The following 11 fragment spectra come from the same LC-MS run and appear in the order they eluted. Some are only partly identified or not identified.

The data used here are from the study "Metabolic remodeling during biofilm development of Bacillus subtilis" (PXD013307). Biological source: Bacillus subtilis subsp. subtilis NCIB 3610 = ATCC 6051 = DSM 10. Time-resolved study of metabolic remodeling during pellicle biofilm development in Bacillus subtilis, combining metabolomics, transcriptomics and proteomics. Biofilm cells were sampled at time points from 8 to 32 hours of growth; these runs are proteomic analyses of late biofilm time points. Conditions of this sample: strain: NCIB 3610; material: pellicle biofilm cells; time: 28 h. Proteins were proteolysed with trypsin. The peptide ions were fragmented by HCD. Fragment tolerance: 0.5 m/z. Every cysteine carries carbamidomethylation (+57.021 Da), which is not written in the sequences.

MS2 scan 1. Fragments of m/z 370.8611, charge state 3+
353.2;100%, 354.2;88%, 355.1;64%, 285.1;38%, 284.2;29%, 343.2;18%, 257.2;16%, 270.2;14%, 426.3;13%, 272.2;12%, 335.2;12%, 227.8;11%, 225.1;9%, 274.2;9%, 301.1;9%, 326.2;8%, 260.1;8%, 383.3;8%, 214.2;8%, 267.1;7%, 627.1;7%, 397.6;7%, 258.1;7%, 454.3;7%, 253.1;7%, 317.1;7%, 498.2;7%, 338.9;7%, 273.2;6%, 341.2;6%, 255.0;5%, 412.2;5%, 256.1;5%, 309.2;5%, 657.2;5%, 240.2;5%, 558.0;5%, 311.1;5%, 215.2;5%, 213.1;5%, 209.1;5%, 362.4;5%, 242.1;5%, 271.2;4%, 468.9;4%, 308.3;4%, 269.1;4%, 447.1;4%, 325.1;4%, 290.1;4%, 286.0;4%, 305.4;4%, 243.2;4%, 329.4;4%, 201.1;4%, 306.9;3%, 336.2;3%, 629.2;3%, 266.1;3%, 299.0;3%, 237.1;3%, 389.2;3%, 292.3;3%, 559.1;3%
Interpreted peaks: 227.8 y_4^2, 260.1 y_2, 301.1 b_2, 317.1 y_3, 426.3 b_7^2, 454.3 y_4
Sequences that fit:
#1 HYEQVHGIK (90%)
Protein: Stage V sporulation protein R (spoVR, P37875)

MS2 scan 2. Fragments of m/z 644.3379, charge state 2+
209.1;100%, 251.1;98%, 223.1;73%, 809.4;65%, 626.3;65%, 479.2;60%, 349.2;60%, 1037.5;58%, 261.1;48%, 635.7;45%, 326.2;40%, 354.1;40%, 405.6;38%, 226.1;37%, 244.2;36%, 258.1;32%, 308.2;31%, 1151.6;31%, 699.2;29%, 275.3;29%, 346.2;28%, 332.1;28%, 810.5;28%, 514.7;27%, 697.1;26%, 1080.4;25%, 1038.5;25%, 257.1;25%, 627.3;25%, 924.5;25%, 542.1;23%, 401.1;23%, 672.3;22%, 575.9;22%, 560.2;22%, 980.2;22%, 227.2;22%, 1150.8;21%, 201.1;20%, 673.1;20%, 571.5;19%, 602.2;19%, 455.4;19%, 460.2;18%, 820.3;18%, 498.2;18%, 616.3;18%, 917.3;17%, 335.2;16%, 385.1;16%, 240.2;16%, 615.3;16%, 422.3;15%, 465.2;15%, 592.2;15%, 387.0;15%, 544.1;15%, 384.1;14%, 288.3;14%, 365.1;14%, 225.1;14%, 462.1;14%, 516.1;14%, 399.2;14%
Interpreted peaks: 257.1 y_2-18, 275.3 y_2, 308.2 b_3, 422.3 y_3 or b_4, 635.7 precursor-18^2
Sequences that fit:
#1 GHINSDLEFKK (50%)
#2 anything else (50%)

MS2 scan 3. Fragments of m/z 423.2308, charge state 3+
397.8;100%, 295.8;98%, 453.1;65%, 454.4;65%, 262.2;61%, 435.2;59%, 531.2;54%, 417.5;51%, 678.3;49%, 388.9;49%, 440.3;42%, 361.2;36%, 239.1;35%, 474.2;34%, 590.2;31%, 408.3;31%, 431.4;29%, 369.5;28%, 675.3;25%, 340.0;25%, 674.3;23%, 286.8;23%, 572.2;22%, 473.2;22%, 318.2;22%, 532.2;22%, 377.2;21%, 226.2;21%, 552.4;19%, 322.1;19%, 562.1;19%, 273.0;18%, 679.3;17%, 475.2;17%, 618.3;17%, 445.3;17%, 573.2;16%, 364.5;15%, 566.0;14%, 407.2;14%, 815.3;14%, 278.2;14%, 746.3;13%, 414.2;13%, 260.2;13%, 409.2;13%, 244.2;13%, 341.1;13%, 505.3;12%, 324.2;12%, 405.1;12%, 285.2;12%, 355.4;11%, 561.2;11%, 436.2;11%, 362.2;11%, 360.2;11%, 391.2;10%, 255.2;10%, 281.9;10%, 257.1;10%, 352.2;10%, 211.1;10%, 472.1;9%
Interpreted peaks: 211.1 a_2, 239.1 b_2, 262.2 y_2, 295.8 b_5^2, 322.1 b_3-18, 340.0 b_3 or y_6^2, 361.2 y_3, 362.2 y_3 M+1, 369.5 b_6^2, 397.8 b_7^2, 408.3 y_7^2, 417.5 precursor-18^3, 435.2 b_4-18, 436.2 b_4-18 M+1, 453.1 b_4, 454.4 b_8^2, 474.2 y_4, 531.2 y_5, 532.2 y_5 M+1, 561.2 b_10^2, 566.0 y_10^2, 590.2 b_5, 678.3 y_6, 679.3 y_6 M+1, 815.3 y_7
Sequences that fit:
#1 HTTIHFGIVDK (99%)
Protein: Uncharacterized protein YgaN (ygaN, P97028)

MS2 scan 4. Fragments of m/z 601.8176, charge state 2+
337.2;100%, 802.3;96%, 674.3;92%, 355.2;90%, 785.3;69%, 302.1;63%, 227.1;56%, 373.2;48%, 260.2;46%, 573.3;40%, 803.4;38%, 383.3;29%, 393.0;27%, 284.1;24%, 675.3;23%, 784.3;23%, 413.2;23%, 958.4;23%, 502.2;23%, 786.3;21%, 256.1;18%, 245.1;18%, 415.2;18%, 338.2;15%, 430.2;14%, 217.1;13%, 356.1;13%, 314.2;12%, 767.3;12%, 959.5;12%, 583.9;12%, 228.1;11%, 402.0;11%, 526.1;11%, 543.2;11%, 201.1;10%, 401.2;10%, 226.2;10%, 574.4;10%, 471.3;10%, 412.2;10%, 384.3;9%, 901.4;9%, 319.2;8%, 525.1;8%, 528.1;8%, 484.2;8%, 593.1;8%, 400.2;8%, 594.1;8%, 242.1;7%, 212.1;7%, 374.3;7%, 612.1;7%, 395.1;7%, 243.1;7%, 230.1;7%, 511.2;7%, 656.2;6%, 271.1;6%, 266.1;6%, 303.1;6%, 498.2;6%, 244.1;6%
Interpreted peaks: 217.1 a_2, 242.1 y_2-18, 245.1 b_2, 260.2 y_2, 302.1 b_3, 355.2 y_3-18, 356.1 y_3-18 M+1, 373.2 y_3, 374.3 y_3 M+1, 401.2 b_4, 484.2 y_4-18, 502.2 y_4, 511.2 b_5-18, 573.3 y_5, 574.4 y_5 M+1, 612.1 b_6-18, 656.2 y_6-18, 674.3 y_6, 675.3 y_6 M+1, 802.3 y_7, 803.4 y_7 M+1, 901.4 y_8, 958.4 y_9, 959.5 y_9 M+1
Sequences that fit:
#1 EDGVQTAEILK (99%)
Protein: HTH-type transcriptional regulator TnrA (tnrA, Q45666)

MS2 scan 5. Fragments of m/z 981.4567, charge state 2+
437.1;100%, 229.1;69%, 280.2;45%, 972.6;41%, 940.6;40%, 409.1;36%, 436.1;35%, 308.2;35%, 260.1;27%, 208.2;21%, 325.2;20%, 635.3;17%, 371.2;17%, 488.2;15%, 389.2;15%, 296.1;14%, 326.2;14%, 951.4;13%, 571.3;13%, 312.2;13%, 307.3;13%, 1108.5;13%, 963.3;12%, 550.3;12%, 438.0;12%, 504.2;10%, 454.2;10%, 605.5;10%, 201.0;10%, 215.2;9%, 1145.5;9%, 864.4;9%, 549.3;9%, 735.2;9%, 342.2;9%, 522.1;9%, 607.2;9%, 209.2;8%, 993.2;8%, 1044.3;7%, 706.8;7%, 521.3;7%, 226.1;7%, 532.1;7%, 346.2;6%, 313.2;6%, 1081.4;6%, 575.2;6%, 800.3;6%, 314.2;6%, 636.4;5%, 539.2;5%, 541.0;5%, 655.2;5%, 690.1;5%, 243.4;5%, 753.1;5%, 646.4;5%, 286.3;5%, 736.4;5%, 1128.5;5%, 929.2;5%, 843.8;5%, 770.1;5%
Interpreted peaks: 208.2 b_2-18, 226.1 b_2, 260.1 y_2, 307.3 b_3-18, 308.2 b_3-17, 325.2 b_3, 371.2 y_3-18, 389.2 y_3, 436.1 b_4-18, 437.1 b_4-17, 438.0 b_4-17 M+1, 454.2 b_4, 488.2 y_4, 539.2 a_5, 549.3 b_5-18, 550.3 b_5-17, 605.5 y_10^2, 607.2 b_6-17, 635.3 y_5, 636.4 y_5 M+1, 735.2 b_7-18, 864.4 y_7, 951.4 b_9-18, 972.6 precursor-18^2, 1081.4 b_10-17, 1108.5 y_9
Sequences that fit:
#1 QPVEIGETDENDM[+15.9949]VEIK (99%)
Protein: Putative efflux system protein YvrP (yvrP, O35007)

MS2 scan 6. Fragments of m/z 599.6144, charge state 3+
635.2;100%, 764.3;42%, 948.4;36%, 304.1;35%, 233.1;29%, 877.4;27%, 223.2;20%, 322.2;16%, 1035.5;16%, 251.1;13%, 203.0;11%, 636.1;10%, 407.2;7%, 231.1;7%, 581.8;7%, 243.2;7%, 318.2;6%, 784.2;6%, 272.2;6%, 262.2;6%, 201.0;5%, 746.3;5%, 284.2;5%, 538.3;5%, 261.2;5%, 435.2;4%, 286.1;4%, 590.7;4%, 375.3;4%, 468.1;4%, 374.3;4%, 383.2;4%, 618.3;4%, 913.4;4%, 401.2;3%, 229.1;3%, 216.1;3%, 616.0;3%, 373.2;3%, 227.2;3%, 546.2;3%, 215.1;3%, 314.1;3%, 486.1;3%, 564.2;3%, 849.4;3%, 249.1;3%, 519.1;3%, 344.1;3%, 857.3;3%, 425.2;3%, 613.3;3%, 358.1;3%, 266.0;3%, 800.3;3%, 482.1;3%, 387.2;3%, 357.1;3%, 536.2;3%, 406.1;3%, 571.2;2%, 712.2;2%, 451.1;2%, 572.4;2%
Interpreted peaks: 203.0 a_2, 231.1 b_2, 613.3 y_5
Sequences that fit:
#1 TEAEADWHMIDTLHK (90%)
Protein: Dynamin-like protein A (dynA, P54159)

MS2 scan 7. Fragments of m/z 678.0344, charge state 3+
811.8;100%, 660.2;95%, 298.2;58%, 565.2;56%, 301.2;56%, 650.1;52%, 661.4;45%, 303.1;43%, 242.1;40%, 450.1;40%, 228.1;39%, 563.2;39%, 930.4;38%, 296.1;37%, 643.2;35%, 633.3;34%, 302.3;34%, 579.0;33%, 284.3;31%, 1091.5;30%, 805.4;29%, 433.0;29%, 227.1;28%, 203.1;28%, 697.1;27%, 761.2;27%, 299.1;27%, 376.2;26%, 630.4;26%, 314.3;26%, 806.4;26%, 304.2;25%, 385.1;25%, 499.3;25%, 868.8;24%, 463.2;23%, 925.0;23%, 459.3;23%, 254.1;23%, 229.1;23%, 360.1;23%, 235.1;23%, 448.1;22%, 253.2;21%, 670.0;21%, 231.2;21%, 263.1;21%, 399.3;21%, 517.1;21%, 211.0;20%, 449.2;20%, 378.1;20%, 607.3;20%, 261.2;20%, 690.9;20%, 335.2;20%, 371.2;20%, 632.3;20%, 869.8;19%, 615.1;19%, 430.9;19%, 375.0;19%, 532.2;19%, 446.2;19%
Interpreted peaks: 298.2 b_3, 303.1 y_2, 446.2 y_3-17, 463.2 y_3, 579.0 y_17^3, 643.2 b_14^2, 697.1 y_13^2, 761.2 y_15^2, 805.4 y_7, 811.8 y_16^2
Sequences that fit:
#1 IALITGASSQGDIGTAICRK (99%)
Protein: Uncharacterized oxidoreductase YjdA (yjdA, O31642)

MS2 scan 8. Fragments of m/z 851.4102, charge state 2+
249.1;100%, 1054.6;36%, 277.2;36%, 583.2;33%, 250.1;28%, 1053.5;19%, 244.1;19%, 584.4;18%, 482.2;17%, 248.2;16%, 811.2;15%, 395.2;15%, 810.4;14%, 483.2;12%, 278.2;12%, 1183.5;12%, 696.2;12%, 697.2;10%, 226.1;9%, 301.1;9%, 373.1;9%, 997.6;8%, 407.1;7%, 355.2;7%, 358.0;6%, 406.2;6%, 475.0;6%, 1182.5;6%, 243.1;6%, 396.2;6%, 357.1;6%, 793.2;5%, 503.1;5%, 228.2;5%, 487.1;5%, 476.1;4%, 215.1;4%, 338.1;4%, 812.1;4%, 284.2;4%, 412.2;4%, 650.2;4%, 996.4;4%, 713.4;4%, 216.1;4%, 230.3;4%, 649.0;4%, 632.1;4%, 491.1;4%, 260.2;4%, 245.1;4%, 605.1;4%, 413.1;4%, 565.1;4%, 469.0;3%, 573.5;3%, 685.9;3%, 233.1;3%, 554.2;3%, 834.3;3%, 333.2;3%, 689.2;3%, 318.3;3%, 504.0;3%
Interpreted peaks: 248.2 y_2, 249.1 a_2, 277.2 b_2, 395.2 y_3, 406.2 b_3, 482.2 y_4, 503.1 b_4-17, 583.2 y_5, 632.1 b_5-17, 689.2 b_6-17, 696.2 y_6, 713.4 y_12^2, 810.4 y_7, 996.4 y_8, 1053.5 y_9, 1182.5 y_10
Sequences that fit:
#1 YLENEGWNITSFTK (99%)
Protein: Transcriptional regulatory protein CssR (cssR, O32192)

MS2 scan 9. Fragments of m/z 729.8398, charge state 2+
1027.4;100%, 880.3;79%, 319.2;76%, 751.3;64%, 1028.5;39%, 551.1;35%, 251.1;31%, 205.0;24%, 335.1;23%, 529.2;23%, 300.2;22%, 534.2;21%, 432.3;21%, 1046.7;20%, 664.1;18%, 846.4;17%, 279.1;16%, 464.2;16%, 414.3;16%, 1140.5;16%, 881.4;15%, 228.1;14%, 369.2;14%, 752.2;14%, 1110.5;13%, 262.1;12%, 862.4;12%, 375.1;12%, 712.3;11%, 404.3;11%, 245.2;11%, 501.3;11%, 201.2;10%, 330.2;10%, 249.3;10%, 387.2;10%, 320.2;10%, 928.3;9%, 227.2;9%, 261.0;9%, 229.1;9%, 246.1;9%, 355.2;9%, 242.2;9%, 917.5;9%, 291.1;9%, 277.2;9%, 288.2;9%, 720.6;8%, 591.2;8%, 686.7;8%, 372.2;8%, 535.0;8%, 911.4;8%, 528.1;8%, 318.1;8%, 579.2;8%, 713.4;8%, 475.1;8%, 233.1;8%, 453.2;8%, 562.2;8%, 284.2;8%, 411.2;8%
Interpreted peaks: 205.0 b_2, 291.1 a_3, 318.1 y_2-17, 319.2 b_3, 335.1 y_2, 432.3 b_4, 464.2 y_3, 534.2 y_4-17, 535.0 y_4-17 M+1, 551.1 y_4, 562.2 b_5-17, 579.2 b_5, 664.1 y_5, 751.3 y_6, 752.2 y_6 M+1, 862.4 y_7-18, 880.3 y_7, 881.4 y_7 M+1, 1027.4 y_8, 1028.5 y_8 M+1, 1140.5 y_9
Sequences that fit:
#1 GFNLFESLSECR (99%)
Protein: Single-stranded-DNA-specific exonuclease RecJ (recJ, O32044)

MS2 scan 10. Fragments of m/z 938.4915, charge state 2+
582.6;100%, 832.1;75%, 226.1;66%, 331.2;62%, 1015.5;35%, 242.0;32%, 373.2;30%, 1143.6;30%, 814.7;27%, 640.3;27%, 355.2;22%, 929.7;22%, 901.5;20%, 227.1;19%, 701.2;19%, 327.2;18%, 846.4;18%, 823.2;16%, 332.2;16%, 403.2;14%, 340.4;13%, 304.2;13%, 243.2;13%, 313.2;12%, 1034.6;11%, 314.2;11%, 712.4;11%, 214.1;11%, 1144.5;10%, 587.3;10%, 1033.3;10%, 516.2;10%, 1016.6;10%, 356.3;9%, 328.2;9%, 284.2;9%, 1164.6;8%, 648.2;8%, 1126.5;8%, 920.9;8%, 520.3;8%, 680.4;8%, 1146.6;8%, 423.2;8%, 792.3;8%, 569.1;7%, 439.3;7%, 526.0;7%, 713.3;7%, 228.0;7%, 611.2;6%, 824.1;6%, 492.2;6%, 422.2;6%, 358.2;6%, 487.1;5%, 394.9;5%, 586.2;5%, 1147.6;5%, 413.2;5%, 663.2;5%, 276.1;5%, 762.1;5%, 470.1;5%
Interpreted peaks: 214.1 b_2, 304.2 y_2, 403.2 y_3, 422.2 b_4-17, 439.3 b_4, 516.2 y_4, 586.2 b_5, 587.3 y_5, 701.2 y_6, 832.1 y_14^2, 901.5 y_8, 929.7 precursor-18^2, 1015.5 y_9, 1016.6 y_9 M+1, 1143.6 y_10, 1144.5 y_10 M+1
Sequences that fit:
#1 VNPQFFQNSINALVER (99%)
Protein: Plipastatin synthase subunit D (ppsD, P94459)

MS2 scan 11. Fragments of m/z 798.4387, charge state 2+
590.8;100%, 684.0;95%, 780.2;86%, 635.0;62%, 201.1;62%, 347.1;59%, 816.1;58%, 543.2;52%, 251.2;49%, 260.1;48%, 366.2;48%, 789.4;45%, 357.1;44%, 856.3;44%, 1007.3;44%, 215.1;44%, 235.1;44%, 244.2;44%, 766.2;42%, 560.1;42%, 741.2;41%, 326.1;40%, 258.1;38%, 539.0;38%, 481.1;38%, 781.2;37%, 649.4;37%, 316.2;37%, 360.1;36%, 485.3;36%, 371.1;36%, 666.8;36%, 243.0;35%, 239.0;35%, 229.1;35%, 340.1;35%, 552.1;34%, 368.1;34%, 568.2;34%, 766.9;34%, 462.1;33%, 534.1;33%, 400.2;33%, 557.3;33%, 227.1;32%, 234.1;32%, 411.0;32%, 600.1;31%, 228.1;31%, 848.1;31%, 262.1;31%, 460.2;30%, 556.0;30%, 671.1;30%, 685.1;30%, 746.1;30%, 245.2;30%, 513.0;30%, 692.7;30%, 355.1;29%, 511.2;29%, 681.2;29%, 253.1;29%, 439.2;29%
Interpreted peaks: 201.1 a_2, 229.1 b_2, 260.1 y_2, 347.1 y_3, 366.2 b_3, 460.2 y_4, 481.1 b_4, 568.2 b_5, 780.2 b_7, 781.2 b_7 M+1, 789.4 precursor-18^2
Sequences that fit:
#1 DLHDSVLQDLISLK (99%)
Protein: Sensor histidine kinase ComP (comP, Q99027)